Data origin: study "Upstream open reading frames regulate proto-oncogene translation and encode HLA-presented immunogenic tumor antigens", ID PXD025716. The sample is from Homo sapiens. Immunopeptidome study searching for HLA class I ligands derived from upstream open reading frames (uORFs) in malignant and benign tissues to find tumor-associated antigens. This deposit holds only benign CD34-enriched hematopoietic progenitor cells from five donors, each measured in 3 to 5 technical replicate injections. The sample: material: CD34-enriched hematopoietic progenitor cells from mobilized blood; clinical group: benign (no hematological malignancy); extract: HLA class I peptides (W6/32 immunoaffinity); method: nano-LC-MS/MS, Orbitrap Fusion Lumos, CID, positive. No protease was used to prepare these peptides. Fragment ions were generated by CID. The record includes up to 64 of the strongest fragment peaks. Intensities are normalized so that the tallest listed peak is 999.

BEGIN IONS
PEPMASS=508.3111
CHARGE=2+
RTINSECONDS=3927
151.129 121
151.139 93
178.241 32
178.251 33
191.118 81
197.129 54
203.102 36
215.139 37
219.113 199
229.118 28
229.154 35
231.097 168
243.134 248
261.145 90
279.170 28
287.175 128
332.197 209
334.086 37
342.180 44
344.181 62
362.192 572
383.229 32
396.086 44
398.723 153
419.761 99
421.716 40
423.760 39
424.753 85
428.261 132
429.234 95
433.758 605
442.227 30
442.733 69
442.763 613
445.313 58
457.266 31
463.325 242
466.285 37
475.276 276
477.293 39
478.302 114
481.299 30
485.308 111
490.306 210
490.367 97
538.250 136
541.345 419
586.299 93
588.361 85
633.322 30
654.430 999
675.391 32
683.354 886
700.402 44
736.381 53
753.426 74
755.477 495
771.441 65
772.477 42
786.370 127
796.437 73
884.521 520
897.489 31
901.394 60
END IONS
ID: SRLALLTEL [moderate]; alternatively LTRGIITEI [very weak]
Measured neutral mass: 1014.608 Da
Identified fragments for the first candidate:
y2 +EL	261.145
y3 +T	362.192
y4 +L	475.276
y5 +L	588.361
y7 +LA	772.477
b4	428.261
b5 +L	541.345
b6 +L	654.430
b7 +T	755.477
b8 +E	884.521
b8(2+)	442.763
y2-18	243.134
y3-18	344.181
y4-18	457.266
b8-18(2+)	433.758
int LT-18	197.129
int TE-28	203.102
int LT	215.139
int TE	231.097